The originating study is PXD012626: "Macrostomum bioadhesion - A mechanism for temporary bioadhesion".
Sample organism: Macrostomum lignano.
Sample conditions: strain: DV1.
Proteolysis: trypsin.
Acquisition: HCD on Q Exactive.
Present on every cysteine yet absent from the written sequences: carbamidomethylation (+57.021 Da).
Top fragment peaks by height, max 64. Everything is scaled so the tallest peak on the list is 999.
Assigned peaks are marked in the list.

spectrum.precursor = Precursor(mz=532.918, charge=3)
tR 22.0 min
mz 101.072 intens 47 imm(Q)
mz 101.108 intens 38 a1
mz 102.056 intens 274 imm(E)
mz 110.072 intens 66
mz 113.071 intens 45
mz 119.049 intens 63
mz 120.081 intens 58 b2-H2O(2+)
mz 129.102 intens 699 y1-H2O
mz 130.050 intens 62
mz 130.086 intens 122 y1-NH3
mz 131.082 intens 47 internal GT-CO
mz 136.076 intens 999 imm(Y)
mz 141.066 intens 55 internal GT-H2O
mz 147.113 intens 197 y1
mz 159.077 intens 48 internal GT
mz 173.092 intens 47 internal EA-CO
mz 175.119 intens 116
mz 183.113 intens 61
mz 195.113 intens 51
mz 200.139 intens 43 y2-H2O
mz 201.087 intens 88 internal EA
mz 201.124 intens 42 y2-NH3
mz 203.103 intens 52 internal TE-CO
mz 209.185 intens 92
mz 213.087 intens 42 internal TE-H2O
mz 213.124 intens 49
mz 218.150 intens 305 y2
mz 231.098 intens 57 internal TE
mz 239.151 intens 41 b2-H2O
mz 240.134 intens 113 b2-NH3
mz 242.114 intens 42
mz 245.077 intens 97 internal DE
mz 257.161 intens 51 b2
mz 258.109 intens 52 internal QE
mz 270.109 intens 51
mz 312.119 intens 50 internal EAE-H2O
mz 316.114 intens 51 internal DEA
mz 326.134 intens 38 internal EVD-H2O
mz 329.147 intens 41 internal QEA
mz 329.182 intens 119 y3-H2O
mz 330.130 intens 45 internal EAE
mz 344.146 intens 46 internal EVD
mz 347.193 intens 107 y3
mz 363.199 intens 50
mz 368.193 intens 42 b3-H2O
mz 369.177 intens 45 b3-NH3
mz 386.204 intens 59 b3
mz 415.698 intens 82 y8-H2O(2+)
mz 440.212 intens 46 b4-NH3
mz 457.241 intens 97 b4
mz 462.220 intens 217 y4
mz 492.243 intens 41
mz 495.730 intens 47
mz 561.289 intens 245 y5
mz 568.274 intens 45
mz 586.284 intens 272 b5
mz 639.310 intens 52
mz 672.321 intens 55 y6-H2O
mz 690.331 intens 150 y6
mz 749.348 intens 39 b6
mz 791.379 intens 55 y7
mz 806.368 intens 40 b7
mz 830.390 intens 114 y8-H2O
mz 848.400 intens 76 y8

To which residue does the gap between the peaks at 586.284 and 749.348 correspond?
The observed gap, 163.064, agrees with the residue mass of tyrosine (Y), 163.063.

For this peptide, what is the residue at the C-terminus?
Lysine (K).

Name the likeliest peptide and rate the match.
KQEAEYGTEVDEAK
Confidence: 99%

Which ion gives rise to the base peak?
Peak at m/z 136.076, assigned imm(Y): the immonium ion of tyrosine.

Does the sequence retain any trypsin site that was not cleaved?
1 in total, after K1.

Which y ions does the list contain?
y1, y2, y3, y4, y5, y6, y7 and y8.

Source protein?
Late embryogenesis abundant protein (A0A1I8JBV7), residues 46 to 59 (other genes whose proteins hold it: 4).